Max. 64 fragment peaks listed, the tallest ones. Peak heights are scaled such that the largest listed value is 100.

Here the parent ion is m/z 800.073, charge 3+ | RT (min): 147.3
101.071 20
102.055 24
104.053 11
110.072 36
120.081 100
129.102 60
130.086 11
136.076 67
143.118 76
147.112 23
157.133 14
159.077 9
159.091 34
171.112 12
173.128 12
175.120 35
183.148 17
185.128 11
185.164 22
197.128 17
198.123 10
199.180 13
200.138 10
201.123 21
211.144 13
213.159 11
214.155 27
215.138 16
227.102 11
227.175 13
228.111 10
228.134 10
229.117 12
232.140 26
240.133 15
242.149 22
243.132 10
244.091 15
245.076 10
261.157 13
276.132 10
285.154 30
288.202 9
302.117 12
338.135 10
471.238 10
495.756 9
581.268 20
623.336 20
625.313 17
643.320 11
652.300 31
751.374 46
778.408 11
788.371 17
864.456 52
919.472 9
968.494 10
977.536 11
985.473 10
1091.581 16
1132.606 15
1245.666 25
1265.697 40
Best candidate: (+57.02)-LNWATYLASTENIIVASFDGR
How sure: 80%
Close rivals: something unlisted, probability 20%
Fragment annotation: 175.120: y1; 232.140: y2; 581.268: y5; 652.300: y6; 751.374: y7; 864.456: y8; 977.536: y9; 1091.581: y10; 171.112: b1; 285.154: b2; 471.238: b3; 643.320: b5; 919.472: b7; 625.313: b5-18; 788.371: b6-18; 143.118: a1; 157.133: LA-28 internal; 159.077: AS internal; 185.128: LA internal; 185.164: IV-28 internal; 199.180: II-28 internal; 200.138: NI-28 internal; 213.159: IV internal; 227.175: II internal; 228.134: NI internal; 244.091: EN internal; 102.055: immonium E; 120.081: immonium F; 136.076: immonium Y; 159.091: immonium W

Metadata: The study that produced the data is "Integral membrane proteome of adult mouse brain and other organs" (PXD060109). The sample derives from Mus musculus. The protease used was trypsin.